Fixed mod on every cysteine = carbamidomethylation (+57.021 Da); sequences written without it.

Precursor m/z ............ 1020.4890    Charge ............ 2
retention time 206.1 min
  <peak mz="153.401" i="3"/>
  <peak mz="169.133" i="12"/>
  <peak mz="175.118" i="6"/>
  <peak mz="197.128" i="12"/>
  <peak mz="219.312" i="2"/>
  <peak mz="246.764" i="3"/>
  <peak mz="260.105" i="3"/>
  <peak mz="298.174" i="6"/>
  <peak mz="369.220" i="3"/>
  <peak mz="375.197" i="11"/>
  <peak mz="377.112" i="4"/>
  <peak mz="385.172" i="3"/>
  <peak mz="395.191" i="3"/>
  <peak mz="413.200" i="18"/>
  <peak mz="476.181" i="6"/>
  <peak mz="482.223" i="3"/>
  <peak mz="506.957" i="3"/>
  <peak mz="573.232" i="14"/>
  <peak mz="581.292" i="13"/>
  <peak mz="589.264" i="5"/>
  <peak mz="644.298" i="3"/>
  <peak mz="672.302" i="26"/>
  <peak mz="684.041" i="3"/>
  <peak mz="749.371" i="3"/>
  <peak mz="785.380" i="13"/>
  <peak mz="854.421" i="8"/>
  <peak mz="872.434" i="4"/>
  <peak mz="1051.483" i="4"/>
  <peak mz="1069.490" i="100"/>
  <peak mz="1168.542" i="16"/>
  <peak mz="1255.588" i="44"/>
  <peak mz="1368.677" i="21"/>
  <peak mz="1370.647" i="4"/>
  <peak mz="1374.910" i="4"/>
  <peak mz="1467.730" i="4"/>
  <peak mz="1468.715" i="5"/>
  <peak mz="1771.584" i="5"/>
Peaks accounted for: 169.133 a2, 175.118 y1, 197.128 b2, 260.105 int(CV), 298.174 b3, 375.197 y3, 377.112 int(TDC), 395.191 b4-H2O, 413.200 b4, 476.181 int(VTDC), 573.232 b5, 672.302 b6, 785.380 b7, 1051.483 y9-H2O, 1069.490 y9, 1168.542 y10, 1255.588 y11, 1368.677 y12, 1467.730 y13
Putative peptide: PVTDCVISVPSFFTDAER
Assignment confidence: 99%
Not ruled out: -
Molecular formula: C90H138N22O30S
Calculated mass: 2038.9670 Da
Mass error: -1.7 ppm
Cleavages seen: 10 of 17
Protein: Heat shock protein 105 kDa (HSPH1, Q92598)
Position in protein: 136-153
Taxon: Homo sapiens
Order taken from the database: P1-V2, P10-D15, A16-E17

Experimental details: The material is from Homo sapiens. Recorded for this sample: material: colorectal tissue, microdissected cells (FFPE); clinical group: cancer. Protein cleavage by trypsin. Fragmentation technique: HCD.